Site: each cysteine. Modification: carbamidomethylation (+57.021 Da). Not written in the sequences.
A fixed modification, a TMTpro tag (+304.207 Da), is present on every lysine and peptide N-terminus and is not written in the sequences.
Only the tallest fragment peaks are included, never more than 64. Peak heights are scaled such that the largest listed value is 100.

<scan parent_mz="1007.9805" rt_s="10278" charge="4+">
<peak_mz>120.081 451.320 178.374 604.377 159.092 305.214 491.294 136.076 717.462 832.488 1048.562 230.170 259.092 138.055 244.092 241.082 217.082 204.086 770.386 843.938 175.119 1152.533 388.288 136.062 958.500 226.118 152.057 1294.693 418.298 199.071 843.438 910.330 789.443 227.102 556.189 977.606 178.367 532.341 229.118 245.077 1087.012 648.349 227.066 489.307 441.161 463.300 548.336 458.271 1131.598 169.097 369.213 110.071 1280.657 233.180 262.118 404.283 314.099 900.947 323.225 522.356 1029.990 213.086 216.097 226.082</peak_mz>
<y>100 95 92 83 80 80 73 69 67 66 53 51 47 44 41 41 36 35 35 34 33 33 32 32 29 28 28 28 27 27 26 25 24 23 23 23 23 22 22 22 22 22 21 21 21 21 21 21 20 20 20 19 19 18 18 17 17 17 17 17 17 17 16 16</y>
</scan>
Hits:
1. WILDTDTFNEWMNEEDYEVSDDKSPVSR, near certain, 99%
Modifications: only the fixed ones
Elemental formula: C165[13C]14H264N38[15N]4O61S
Share of listed intensity explained: 45%
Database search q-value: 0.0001
Source protein: SWI/SNF complex subunit SMARCC2 (Smarcc2, Q6PDG5)
Location: 241-268
Species: Mus musculus
Order not shown by the fragments: T5-D6, T7-W11, Y17-V19, S20-D22, K23-S24, P25-S27
Fragment annotation: {"imm(F)": 120.08, "imm(Y)": 136.08, "imm(W)": 159.09, "y1": 175.12, "intact tag": 305.21, "y4": 458.27, "a1": 463.30, "y6(2+)": 489.31, "b1": 491.29, "b2": 604.38, "b3": 717.46, "b4": 832.49, "y12(2+)": 843.44, "y12(2+) M+1": 843.94, "y13(2+)": 900.95, "y6": 977.61, "y15(2+)": 1029.99, "b6": 1048.56, "y16(2+)": 1087.01, "b7-H2O": 1131.60, "y17(2+)": 1152.53, "y9": 1294.69}

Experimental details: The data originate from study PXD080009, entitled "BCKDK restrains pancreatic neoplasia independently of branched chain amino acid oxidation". Organism of origin: Mus musculus. Recorded for this sample: material: pancreas tissue; extract: phosphopeptide enrichment (Fe-NTA). Proteins were cut into peptides with trypsin. MS2 spectra: HCD, acquired on Orbitrap Fusion Lumos.